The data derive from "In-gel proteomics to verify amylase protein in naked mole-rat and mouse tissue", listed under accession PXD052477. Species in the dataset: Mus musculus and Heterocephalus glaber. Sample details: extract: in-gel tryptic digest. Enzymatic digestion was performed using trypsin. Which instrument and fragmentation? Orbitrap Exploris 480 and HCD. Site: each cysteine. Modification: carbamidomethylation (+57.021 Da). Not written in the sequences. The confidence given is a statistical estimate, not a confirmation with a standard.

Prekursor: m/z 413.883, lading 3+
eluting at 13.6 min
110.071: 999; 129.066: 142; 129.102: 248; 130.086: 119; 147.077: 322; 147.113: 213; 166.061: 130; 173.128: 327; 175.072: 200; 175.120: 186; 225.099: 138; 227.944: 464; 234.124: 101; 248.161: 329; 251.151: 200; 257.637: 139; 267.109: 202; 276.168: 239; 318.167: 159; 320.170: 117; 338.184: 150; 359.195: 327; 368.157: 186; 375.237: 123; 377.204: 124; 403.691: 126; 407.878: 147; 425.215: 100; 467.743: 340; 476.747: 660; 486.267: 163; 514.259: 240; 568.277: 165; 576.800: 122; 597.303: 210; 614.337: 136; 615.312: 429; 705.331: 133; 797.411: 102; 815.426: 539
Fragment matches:
- y1 +K, 147.113
- y2 +T, 248.161
- y3 +E, 377.204
- y4 +H, 514.259
- y4(2+), 257.637
- y5 +T, 615.312
- y7 +SL, 815.426
- y8(2+) +H, 476.747
- y8(3+), 318.167
- y10(2+) +SL, 576.800
- b2 +SS, 175.072
- b4 +LH, 425.215
- y1-H2O, 129.102
- y1-NH3, 130.086
- y3-H2O, 359.195
- y5-H2O, 597.303
- y7-H2O, 797.411
- y8-H2O(2+), 467.743
- a2, 147.077
- precursor-H2O(3+), 407.878
- int. HS, 225.099
- int. LH, 251.151
- int. HE, 267.109
- int. SLH-H2O, 320.170
- int. SLH, 338.184
- int. THE, 368.157
- imm(H), 110.071
Possible sequences: {"SSLHSLTHETK": "99%"}
PTMs: none | Chemical formula: C52H86N16O19 | Share of listed intensity explained: 74% | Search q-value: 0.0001 | Protein's organism: Heterocephalus glaber | Precursor neutral mass: 1238.627 Da | Order not fixed by the main ion series: S5-L6